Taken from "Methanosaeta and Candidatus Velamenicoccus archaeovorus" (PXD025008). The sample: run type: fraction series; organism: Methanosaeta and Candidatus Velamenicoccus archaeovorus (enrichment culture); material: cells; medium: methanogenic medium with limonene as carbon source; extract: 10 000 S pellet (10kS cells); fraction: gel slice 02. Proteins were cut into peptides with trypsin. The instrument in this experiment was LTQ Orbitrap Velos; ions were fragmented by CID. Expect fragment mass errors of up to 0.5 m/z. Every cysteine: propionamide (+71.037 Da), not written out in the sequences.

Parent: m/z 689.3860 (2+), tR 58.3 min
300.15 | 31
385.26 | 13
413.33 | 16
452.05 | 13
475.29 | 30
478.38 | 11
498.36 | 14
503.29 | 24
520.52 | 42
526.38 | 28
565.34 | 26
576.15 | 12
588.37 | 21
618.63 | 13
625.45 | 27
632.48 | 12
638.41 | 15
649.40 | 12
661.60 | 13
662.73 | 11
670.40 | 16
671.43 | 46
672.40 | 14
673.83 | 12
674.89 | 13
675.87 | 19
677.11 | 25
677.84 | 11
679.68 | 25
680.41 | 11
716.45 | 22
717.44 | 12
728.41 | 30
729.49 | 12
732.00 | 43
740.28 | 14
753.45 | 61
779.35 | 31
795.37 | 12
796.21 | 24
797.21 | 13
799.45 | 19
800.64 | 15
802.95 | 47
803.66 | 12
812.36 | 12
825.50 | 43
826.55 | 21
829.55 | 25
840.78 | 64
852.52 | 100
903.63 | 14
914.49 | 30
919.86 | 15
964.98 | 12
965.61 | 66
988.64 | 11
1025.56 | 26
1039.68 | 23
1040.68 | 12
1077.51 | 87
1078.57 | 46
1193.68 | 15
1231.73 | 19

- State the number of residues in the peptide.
  Number of residues: 13.

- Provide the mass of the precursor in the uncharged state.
  1376.757 Da, which is the difference m/z − 1.00728 multiplied by 2.

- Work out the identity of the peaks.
  - 852.52: y8
- 965.61: y9
- 753.45: y7
- 300.15: b3
- 475.29: y5
- 526.38: b5
- 625.45: b6
- 1231.73: b12
- 413.33: b4
- 1193.68: y11
- 638.41: y6
- 903.63: b8
- 498.36: a5
- 385.26: a4
- 680.41: prec-H2O^2+

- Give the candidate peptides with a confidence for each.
  1) LADILVDYSAAVK	0.99